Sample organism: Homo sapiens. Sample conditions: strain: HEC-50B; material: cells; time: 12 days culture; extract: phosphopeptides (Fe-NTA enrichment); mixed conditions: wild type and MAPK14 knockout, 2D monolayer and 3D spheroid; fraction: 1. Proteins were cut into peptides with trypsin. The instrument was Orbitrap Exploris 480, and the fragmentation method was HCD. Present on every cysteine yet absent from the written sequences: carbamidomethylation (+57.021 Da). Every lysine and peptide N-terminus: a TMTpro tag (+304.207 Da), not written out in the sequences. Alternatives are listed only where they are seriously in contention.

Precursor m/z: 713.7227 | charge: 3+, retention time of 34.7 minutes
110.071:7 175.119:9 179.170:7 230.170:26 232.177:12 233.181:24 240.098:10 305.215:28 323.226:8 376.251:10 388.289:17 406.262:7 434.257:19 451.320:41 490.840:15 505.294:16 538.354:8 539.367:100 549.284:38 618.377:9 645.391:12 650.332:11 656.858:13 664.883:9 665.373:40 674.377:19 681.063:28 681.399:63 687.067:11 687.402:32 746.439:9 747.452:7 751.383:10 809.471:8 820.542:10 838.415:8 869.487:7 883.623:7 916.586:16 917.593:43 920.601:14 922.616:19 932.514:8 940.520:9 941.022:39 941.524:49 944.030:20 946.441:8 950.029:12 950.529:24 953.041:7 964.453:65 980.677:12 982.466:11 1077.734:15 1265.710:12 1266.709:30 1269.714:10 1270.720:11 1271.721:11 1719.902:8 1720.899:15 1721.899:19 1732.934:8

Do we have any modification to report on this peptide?
Yes. Modification list: phosphorylation on S7.

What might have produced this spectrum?
1) EDTTSGS[+79.9663]PPKK [probable]

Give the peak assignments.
{"305.215": "whole tag", "406.262": "a1", "434.257": "b1", "451.320": "y1", "490.840": "y3²⁺", "539.367": "y4²⁺", "549.284": "b2", "650.332": "b3", "681.063": "parent-H3PO4³⁺", "681.399": "parent-H3PO4³⁺+i", "751.383": "b4", "838.415": "b5", "883.623": "y2", "964.453": "b7-H3PO4", "980.677": "y3", "1077.734": "y4"}

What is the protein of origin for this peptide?
Apoptosis inhibitor 5 (API5, Q9BZZ5), residues 458 to 468.

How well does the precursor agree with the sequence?
With a calculated m/z of 713.7220, the error comes to +1.0 ppm.

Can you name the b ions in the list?
b1, b2, b3, b4 and b5.

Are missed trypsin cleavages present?
Yes, 1; the enzyme did not cut after K10.